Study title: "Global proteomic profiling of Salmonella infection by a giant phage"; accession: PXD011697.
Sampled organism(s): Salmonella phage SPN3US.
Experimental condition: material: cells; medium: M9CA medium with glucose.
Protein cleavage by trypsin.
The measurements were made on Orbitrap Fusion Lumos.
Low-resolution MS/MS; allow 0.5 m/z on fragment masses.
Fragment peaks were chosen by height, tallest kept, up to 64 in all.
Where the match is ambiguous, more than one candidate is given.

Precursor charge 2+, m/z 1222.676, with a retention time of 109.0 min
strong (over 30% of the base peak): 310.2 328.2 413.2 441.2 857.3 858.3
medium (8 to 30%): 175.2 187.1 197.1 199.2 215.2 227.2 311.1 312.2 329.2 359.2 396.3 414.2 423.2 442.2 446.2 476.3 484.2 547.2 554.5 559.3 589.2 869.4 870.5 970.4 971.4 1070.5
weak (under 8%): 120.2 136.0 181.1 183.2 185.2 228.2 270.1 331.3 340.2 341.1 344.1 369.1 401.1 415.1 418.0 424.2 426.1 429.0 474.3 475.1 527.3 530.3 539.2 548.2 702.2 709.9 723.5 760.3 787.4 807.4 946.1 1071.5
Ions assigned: 331.3 [y3]; 446.2 [y4]; 559.3 [y5]; 869.4 [y8]; 946.1 [y17++]; 215.2 [b2]; 328.2 [b3]; 441.2 [b4]; 554.5 [b5]; 1070.5 [y9-NH3]; 197.1 [b2-H2O]; 310.2 [b3-H2O]; 423.2 [b4-H2O]; 187.1 [a2]; 413.2 [a4]; 136.0 [imm(Y)]; 442.2 [b4 isotope]; 870.5 [y8 isotope]; 1071.5 [y9-NH3 isotope]
Likeliest peptide: ITLIIPTYNAGSLW(+31.99)PNVLDAIK
Est. probability: 20%
Competing matches: ITLIIPTYNAGSIW(+31.99)PNVLDAIK, 20%
Leucine and isoleucine cannot be told apart here.